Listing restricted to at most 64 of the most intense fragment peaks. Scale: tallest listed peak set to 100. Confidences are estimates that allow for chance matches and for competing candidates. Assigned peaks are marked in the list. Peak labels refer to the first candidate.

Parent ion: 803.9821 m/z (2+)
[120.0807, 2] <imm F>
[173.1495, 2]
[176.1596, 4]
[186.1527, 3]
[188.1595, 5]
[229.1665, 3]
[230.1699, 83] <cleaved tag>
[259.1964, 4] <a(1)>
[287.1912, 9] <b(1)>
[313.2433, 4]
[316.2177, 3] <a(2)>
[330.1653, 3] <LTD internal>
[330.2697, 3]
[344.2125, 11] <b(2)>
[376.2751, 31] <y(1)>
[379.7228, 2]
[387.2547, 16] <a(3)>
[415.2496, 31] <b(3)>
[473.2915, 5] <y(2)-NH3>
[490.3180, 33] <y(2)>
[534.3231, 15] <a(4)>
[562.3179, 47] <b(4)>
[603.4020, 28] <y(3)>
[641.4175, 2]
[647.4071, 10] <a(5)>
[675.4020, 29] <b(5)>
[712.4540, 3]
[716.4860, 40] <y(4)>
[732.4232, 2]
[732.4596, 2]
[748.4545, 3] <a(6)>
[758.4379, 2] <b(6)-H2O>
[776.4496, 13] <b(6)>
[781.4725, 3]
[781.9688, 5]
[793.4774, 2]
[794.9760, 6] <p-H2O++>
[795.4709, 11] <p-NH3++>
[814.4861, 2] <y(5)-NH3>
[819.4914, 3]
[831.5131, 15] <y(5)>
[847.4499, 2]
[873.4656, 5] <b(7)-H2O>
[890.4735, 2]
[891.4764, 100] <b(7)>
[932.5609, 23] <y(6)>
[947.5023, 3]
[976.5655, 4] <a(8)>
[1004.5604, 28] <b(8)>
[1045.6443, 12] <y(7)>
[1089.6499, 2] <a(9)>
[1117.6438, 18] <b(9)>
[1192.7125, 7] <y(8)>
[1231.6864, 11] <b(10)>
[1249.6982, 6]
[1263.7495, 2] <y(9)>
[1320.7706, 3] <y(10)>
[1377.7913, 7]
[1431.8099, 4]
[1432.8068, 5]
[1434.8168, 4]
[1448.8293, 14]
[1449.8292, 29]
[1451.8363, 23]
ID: (+229.16)-GGAFLTDILNK(+229.16)
Certainty: confident
Calculated monoisotopic mass: 1605.9496 Da; Precursor mass error: +0.0 ppm; Explained intensity: 82%; Bond coverage: 10 of 10; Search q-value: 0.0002; From protein: GH19849p (Dmel\CG6656, Q9VD68); Residues: 265-275; Species: Drosophila melanogaster; Neutral mass: 1605.950 Da; Order not shown by the fragments: none

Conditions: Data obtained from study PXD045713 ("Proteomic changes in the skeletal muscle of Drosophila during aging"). The sample analysed here came from Drosophila melanogaster. The sample: run type: fraction series; strain: w1118; material: thorax (skeletal muscle), male; mixed conditions: age 1 week and 8 weeks; fraction: 10. The protein sample was treated with trypsin for digestion. Run on Orbitrap Fusion, fragmented with HCD.